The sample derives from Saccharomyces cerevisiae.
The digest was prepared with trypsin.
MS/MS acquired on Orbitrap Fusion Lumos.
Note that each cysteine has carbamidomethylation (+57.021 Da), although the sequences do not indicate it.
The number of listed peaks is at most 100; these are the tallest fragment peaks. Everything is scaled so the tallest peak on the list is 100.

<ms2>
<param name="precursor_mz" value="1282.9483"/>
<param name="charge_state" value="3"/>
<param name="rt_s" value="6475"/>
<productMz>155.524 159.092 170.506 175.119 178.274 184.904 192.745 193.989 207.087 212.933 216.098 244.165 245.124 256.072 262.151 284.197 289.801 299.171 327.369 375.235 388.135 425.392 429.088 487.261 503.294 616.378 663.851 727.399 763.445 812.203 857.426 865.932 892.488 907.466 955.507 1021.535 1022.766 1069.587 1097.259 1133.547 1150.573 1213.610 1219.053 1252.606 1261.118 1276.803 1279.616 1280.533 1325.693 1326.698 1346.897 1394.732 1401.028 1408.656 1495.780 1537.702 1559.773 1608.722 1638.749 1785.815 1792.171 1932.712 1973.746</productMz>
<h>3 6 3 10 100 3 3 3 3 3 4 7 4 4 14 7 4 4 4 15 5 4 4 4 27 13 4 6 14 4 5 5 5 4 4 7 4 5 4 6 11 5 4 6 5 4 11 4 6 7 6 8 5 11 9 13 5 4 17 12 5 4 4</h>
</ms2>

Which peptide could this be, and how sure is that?
* ILGIQSDVETSSIWNSVTMFTEEEEEEFLQLSR, probability 99%

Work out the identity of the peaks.
503.29: y4; 1638.75: y13; 375.24: y3; 262.15: y2; 763.45: y6; 616.38: y5; 1537.70: y12; 1785.82: y14; 1408.66: y11; 1150.57: y9; 1279.62: y10; 175.12: y1; 1326.70: b13-H2O iso1; 284.20: b3; 1021.54: y8; 727.40: b7; 159.09: imm W; 1133.55: y9-NH3; 1325.69: b13-H2O; 892.49: y7; 388.14: internal EEE; 216.10: internal QS; 299.17: internal GIQ; 955.51: b9; 245.12: y2-NH3

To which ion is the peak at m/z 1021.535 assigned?
mz=1021.535; ion=y8; description=the last 8 residues (EEFLQLSR), charge 1+